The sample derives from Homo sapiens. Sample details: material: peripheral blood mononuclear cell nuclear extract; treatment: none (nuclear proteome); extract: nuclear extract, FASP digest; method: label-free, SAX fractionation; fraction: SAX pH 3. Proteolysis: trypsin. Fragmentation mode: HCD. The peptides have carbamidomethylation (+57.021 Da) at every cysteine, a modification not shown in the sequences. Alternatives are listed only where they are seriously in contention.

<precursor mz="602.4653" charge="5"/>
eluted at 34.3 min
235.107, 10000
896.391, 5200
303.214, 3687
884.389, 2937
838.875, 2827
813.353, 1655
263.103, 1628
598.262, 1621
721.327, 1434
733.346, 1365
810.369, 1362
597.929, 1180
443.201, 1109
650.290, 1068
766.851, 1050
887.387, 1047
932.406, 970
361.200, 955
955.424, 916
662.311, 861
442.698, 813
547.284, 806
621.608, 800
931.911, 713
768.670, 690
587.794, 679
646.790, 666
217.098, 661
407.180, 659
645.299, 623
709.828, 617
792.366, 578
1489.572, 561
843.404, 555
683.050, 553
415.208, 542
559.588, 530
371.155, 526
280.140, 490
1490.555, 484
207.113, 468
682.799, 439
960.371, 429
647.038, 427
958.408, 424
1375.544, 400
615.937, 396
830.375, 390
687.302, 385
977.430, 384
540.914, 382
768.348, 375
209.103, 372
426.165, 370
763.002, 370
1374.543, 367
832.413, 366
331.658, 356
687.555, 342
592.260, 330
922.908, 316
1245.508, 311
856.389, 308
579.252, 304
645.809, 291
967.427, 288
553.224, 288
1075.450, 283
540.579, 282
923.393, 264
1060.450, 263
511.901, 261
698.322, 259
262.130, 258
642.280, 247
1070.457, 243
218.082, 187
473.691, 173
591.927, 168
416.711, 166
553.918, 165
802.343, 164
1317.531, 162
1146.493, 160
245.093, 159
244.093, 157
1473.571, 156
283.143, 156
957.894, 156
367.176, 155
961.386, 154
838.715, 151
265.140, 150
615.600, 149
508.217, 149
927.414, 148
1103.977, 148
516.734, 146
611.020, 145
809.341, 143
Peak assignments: y2 +KR at 303.214, y4 +ED at 547.284, y5 +D at 662.311, y5(2+) at 331.658, y6 +A at 733.346, y6(2+) at 367.176, y7 +V at 832.413, y7(2+) at 416.711, y10(2+) +RGE at 587.794, y12(2+) +ED at 709.828, y13(2+) +N at 766.851, y14(2+) +S at 810.369, y14(3+) at 540.579, y15(2+) +G at 838.875, y15(3+) at 559.588, y16(2+) +N[Deamidated] at 896.391, y16(3+) at 597.929, y17(2+) +A at 931.911, y17(3+) at 621.608, y18(2+) +A at 967.427, y20(2+) +AD at 1060.450, y21(2+) +S at 1103.977, y22(3+) +P at 768.670, b2 +DF at 263.103, b3 +Y at 426.165, b10 at 1075.450, b11 +A at 1146.493, y4-18(2+) at 265.140, y16-18(2+) at 887.387, y17-18(2+) at 922.908, y17-17(2+) at 923.393, b2-18 at 245.093, a2 at 235.107, internal AH at 209.103, internal NE at 244.093, internal AAH at 280.140, internal PSAD at 371.155, internal YAAH at 443.201, y14(3+) isotope at 540.914, y16(3+) isotope at 598.262, y17(2+) isotope at 932.406
ID: DFYAAHPSADAAN[Deamidated]GSNEDRGEVADEDKR (confidence 99%)
Chemical formula: C123H182N38O51
Monoisotopic mass: 3007.2816 Da
Precursor error: +2.8 ppm
Bonds covered: 18 of 27
Protein: Polycomb complex protein BMI-1 (BMI1, P35226)
Position in protein: 96-123
Precursor neutral mass: 3007.290 Da